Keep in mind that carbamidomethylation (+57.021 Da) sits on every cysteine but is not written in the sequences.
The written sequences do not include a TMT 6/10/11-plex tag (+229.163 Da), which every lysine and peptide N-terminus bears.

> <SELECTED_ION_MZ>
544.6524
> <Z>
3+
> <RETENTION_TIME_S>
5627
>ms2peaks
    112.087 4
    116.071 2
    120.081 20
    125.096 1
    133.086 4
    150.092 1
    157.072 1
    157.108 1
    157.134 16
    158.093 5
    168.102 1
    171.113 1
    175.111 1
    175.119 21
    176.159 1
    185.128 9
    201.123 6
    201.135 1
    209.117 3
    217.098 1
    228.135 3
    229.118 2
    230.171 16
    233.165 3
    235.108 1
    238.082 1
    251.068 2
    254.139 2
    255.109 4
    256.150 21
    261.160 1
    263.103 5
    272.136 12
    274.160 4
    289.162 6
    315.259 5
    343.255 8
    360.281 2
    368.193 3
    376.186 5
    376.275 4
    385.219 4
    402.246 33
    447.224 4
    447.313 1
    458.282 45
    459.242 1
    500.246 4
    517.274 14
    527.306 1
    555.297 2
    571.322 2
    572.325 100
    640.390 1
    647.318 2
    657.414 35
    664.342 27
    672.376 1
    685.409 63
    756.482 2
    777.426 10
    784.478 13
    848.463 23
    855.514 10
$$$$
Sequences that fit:
1. LDNLVAIFDINR	0.99
Elemental formula: C71[13C]4H123N18[15N]O21 | Mass error: +6.6 ppm | Explained intensity: 89% | Precursor neutral mass: 1630.935 Da | Order taken from the database: none
Ion assignments:
Imm-R-NH3: 112.087
Imm-F: 120.081
y1-H2O: 157.108
internal AI-CO: 157.134
y1-NH3: 158.093
internal VA: 171.113
y1: 175.119
internal AI: 185.128
internal DI-CO: 201.123
internal NL: 228.135
internal DI: 229.118
whole tag: 230.171
internal IF-CO: 233.165
internal FD-CO: 235.108
internal IF: 261.160
internal FD: 263.103
y2-NH3: 272.136
y2: 289.162
a1: 315.259
b1: 343.255
internal IFD: 376.186
y3-NH3: 385.219
y3: 402.246
internal AIFD: 447.224
b2: 458.282
y4-NH3: 500.246
y4: 517.274
b3-NH3: 555.297
b3: 572.325
y5-NH3: 647.318
a4: 657.414
y5: 664.342
b4: 685.409
a5: 756.482
y6: 777.426
b5: 784.478
y7: 848.463
b6: 855.514

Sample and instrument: Material from Mus musculus was analysed. Sample details: material: skeletal muscle. Proteins were digested with trypsin. Mass spectrometer: Q Exactive HF.